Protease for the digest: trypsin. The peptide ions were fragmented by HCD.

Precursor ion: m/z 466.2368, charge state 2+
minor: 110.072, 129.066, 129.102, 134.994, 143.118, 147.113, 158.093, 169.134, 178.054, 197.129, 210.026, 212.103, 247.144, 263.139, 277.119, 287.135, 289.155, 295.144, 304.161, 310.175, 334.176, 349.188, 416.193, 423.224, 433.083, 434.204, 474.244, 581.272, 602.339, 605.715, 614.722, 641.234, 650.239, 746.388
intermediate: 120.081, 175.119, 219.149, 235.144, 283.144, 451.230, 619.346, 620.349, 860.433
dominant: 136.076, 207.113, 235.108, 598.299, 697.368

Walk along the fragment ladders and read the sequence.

The precursor is at m/z 466.2368, its charge is 2+, and its neutral mass is 930.459 Da.

We read the y series from the C-terminus, starting from water plus a proton (19.018):
y1 175.119: +156.101 = R
y2 304.161: +129.042 = E
y3 451.230: +147.069 = F
y4 598.299: +147.069 = F
y5 697.368: +99.069 = V
y6 860.433: +163.065 = Y
From the final y ion to the full peptide (MH+): 71.03 = A

b ladder as read from the N-terminus, with a proton (1.007) as the base:
b2 235.108: +234.101 = a gap that fits A + Y, or F + S, or H + P (order open)
b3 334.176: +99.068 = V

Record: peptide AYVFFER, matched; mass 930.460 Da, calculated.

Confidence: 99%
Labelled peaks: immonium F = 120.081 | immonium Y = 136.076 | y1-NH3 = 158.093 | y1 = 175.119 | a2 = 207.113 | VF-CO internal = 219.149 | b2 = 235.108 | YV-CO internal = 235.144 | VF internal = 247.144 | YV internal = 263.139 | FE internal = 277.119 | y2-NH3 = 287.135 | FF internal = 295.144 | y2 = 304.161 | b3 = 334.176 | y5²⁺ = 349.188 | y3-NH3 = 434.204 | y3 = 451.230 | y4-NH3 = 581.272 | y4 = 598.299 | y5 = 697.368 | y6 = 860.433